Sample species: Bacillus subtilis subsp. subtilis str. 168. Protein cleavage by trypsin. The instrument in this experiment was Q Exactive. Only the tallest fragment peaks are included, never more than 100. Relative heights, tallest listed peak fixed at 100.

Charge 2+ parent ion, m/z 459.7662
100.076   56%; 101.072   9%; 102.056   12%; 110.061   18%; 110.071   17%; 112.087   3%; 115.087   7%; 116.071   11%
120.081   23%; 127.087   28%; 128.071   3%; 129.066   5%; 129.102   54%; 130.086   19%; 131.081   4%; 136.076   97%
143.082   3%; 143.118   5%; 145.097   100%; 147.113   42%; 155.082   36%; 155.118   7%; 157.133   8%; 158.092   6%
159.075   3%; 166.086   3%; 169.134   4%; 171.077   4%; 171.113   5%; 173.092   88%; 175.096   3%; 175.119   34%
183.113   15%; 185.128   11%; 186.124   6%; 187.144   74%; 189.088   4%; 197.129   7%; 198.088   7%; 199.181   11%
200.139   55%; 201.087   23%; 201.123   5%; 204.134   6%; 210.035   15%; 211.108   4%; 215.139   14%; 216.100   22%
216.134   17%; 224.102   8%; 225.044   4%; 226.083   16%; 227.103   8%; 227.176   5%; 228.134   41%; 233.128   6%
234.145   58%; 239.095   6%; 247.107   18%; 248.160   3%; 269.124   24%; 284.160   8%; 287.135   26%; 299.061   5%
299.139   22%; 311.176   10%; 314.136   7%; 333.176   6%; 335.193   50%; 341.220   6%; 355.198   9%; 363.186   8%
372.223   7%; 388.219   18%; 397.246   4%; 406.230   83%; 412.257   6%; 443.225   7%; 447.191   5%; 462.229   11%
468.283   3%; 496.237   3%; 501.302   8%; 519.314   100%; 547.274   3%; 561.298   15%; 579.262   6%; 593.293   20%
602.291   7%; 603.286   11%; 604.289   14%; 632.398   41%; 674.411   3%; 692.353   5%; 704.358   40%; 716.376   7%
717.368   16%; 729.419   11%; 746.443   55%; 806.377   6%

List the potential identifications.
{"ATNILATSK": "99%"}

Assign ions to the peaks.
145.10 = a2, 519.31 = y5, 173.09 = b2, 406.23 = y4, 234.15 = y2, 746.44 = y7, 200.14 = internal NI-CO, 129.10 = y1-H2O, 335.19 = y3, 147.11 = y1, 632.40 = y6, 228.13 = internal NI, 155.08 = b2-H2O, 287.14 = b3, 269.12 = b3-H2O, 216.10 = internal TN, 130.09 = y1-NH3, 388.22 = y4-H2O, 216.13 = y2-H2O, 185.13 = internal LA, 199.18 = internal IL-CO, 729.42 = y7-NH3, 501.30 = y5-H2O, 157.13 = internal LA-CO, 198.09 = internal TN-H2O, 412.26 = internal NILA, 341.22 = internal NIL, 227.18 = internal IL, 171.08 = internal TS-H2O, 189.09 = internal TS

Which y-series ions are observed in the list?
y1, y2, y3, y4, y5, y6 and y7.